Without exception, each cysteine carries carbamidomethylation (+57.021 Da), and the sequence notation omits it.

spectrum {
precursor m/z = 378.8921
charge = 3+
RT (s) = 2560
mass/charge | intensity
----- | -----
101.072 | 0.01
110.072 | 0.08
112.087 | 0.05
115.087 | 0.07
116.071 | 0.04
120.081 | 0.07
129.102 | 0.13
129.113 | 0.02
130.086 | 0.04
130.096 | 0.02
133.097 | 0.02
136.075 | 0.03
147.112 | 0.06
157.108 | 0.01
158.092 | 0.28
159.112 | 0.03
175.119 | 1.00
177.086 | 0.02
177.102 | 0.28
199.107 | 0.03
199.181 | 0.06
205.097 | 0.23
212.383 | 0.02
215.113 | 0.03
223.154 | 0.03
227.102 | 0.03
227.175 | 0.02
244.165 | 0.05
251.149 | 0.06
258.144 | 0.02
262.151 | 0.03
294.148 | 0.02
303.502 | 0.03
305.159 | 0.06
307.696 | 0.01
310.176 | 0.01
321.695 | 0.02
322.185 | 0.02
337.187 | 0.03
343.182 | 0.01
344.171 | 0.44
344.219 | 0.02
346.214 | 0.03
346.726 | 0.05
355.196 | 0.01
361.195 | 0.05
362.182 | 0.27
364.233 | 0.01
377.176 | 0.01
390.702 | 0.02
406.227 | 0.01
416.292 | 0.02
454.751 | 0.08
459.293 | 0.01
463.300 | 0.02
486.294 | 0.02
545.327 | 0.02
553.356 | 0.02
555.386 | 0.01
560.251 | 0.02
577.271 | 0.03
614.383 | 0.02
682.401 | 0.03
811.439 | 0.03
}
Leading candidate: LLPEEHLRK 90%
Mods: none | Monoisotopic mass: 1133.6557 Da | Precursor error: -1.1 ppm | Matched intensity: 15% | Bond coverage: 6 of 8 | From protein: Beta-1,4 N-acetylgalactosaminyltransferase 2 (B4galnt2, Q09199) | Position in protein: 60-68
Marked peaks:
m/z 110.072: H immonium
m/z 112.087: R-NH3 immonium
m/z 129.102: y1-H2O
m/z 129.113: R immonium
m/z 130.086: y1-NH3
m/z 147.112: y1
m/z 199.181: a2
m/z 227.175: b2
m/z 303.502: y7+++
m/z 406.227: y6++
m/z 416.292: y3
m/z 454.751: y7++
m/z 553.356: y4
m/z 682.401: y5
m/z 811.439: y6

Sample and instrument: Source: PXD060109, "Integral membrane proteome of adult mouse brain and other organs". Sample origin: Mus musculus. The sample: genotype: wild type; material: intestine; extract: integral membrane fraction (carbonate-extracted); time: adult. The digestion used trypsin.